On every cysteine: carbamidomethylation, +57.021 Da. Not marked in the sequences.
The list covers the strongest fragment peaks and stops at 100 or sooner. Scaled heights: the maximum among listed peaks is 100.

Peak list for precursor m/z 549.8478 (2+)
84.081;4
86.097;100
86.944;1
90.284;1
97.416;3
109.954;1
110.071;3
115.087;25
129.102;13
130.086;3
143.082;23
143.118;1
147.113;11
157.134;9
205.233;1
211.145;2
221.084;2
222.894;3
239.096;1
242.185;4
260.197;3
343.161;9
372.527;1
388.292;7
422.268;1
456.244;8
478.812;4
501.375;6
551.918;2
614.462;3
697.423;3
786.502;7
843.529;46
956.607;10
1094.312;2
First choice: AALGGDIIKIK [0.99]
Modifications: none; Elemental formula: C50H91N13O14; Theoretical neutral mass: 1097.6808 Da; Precursor error: +0.2 ppm; Explained intensity: 86%; Backbone bonds with an ion: 8 of 10; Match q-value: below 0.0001; Organism: Nitrososphaera viennensis; Order not shown by the fragments: G5-D6
Peak assignments: 84.081 immonium K-NH3, 86.097 immonium L/I, 115.087 a2, 129.102 y1-H2O, 130.086 y1-NH3, 143.082 b2, 147.113 y1, 242.185 y2-H2O, 260.197 y2, 343.161 int(LGGD), 388.292 y3, 422.268 y8²⁺, 478.812 y9²⁺, 501.375 y4, 614.462 y5, 786.502 y7, 843.529 y8, 956.607 y9

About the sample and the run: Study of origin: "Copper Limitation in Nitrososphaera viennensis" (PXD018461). Species sampled: Nitrososphaera viennensis EN76. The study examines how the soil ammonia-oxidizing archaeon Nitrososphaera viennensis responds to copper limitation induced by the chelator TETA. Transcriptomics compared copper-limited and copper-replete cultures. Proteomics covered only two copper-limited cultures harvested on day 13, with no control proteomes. Conditions of this sample: strain: EN76; material: cells; treatment: copper limitation (TETA chelator); time: 13 days; extract: TRIzol protein extract. The digesting enzyme was trypsin. Instrument used: Q Exactive Plus. Note that fragments of known charge are reported as if singly charged.